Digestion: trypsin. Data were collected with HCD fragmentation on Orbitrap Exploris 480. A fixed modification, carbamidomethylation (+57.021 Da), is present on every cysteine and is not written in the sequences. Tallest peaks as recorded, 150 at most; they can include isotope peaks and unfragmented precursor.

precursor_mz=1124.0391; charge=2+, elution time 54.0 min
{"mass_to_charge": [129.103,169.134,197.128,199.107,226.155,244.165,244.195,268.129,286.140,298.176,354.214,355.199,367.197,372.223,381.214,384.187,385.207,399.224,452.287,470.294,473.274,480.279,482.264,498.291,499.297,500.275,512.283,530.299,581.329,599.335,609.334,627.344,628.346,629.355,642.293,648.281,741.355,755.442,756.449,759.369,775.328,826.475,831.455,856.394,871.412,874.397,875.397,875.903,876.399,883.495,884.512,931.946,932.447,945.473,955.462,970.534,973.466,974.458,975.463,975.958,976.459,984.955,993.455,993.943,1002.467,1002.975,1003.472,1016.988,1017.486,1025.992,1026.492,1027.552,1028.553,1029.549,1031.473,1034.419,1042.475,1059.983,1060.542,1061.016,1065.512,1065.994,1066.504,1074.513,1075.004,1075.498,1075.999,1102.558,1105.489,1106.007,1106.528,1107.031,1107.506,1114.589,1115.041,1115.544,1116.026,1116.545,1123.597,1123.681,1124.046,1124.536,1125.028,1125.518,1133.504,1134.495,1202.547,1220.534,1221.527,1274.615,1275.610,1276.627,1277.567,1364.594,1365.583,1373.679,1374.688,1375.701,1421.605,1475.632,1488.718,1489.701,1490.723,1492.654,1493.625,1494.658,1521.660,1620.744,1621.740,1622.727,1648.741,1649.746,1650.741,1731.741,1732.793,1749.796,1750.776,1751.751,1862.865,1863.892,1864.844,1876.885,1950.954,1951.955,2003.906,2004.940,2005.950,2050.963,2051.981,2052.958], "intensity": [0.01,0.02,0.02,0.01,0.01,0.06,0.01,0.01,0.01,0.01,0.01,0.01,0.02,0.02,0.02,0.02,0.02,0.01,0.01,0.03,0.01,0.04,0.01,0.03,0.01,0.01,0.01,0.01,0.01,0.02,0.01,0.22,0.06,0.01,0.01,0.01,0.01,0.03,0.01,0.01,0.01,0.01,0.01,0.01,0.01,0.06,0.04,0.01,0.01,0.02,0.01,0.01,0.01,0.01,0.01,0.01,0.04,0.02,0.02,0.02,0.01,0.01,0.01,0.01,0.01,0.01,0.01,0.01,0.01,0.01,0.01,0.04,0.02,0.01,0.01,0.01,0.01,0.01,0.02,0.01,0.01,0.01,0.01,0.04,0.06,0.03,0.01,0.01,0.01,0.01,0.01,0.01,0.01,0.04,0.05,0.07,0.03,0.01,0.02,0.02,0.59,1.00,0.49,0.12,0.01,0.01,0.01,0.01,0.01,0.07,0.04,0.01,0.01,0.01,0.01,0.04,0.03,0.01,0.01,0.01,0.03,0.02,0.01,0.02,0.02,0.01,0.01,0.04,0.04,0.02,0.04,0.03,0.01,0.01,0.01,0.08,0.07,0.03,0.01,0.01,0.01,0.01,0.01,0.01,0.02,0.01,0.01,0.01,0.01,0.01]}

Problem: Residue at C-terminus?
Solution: K, lysine.

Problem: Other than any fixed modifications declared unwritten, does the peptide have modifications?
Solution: Modifications to report: none.

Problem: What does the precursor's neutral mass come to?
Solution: Multiplying (m/z − 1.00728) by 2 gives a neutral mass of 2246.064 Da.

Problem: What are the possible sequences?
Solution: VPTSITCDVCSGSGAKPGTQPK
How sure: 0.99
Alternatives: none found

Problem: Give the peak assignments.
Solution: {"129.103": "y1-H2O", "169.134": "a2", "197.128": "b2", "199.107": "int(PT)", "226.155": "y2-H2O", "244.165": "y2", "268.129": "int(PTS-H2O)", "286.140": "int(PTS)", "298.176": "b3", "354.214": "y3-H2O", "355.199": "y3-NH3", "367.197": "b4-H2O", "372.223": "y3", "384.187": "int(PGTQ)", "385.207": "b4", "399.224": "int(PTSI)", "470.294": "a5", "473.274": "y4", "480.279": "b5-H2O", "498.291": "b5", "499.297": "b5 13C", "500.275": "int(PTSIT)", "512.283": "y5-H2O", "530.299": "y5", "581.329": "b6-H2O", "599.335": "b6", "609.334": "y6-H2O", "627.344": "y6", "628.346": "y6 13C", "629.355": "y6 13C2", "741.355": "b7-H2O", "755.442": "y7", "756.449": "y7 13C", "759.369": "b7", "826.475": "y8", "856.394": "b8-H2O", "874.397": "b8", "875.397": "b8 13C", "876.399": "b8 13C2", "883.495": "y9", "931.946": "y18++", "932.447": "y18++ 13C", "945.473": "a9", "955.462": "b9-H2O", "970.534": "y10", "973.466": "b9", "975.463": "y19++", "975.958": "y19++ 13C", "976.459": "y19++ 13C2", "993.455": "b20-H2O++", "993.943": "b20-NH3++", "1002.467": "b20++", "1002.975": "b20++ 13C", "1003.472": "b20++ 13C2", "1016.988": "y20-H2O++", "1017.486": "y20-NH3++", "1025.992": "y20++", "1026.492": "y20++ 13C", "1027.552": "y11", "1028.553": "y11 13C", "1029.549": "y11 13C2", "1042.475": "b21-NH3++", "1065.512": "y21-H2O++", "1065.994": "y21-NH3++", "1066.504": "y21-NH3++ 13C", "1074.513": "y21++", "1114.589": "y12", "1115.041": "parent-H2O++", "1115.544": "parent-NH3++", "1124.046": "parent++", "1133.504": "b10", "1220.534": "b11", "1221.527": "b11 13C", "1274.615": "y13", "1275.610": "y13 13C", "1277.567": "b12", "1364.594": "b13", "1373.679": "y14", "1374.688": "y14 13C", "1375.701": "y14 13C2", "1421.605": "b14", "1488.718": "y15", "1492.654": "b15", "1620.744": "b16", "1621.740": "b16 13C", "1648.741": "y16", "1649.746": "y16 13C", "1650.741": "y16 13C2", "1732.793": "y17-NH3", "1749.796": "y17", "1862.865": "y18", "2003.906": "b20", "2050.963": "y20", "2051.981": "y20 13C"}

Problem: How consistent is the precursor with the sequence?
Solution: m/z calculated: 1124.0408. Resulting error: -1.5 ppm.

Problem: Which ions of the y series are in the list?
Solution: y2, y3, y4, y5, y6, y7, y8, y9, y10, y11, y12, y13, y14, y15, y16, y17, y18, y19, y20 and y21.

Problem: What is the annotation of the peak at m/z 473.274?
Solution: At m/z 473.274 the ion is y4, which denotes the last 4 residues (TQPK), charge 1+.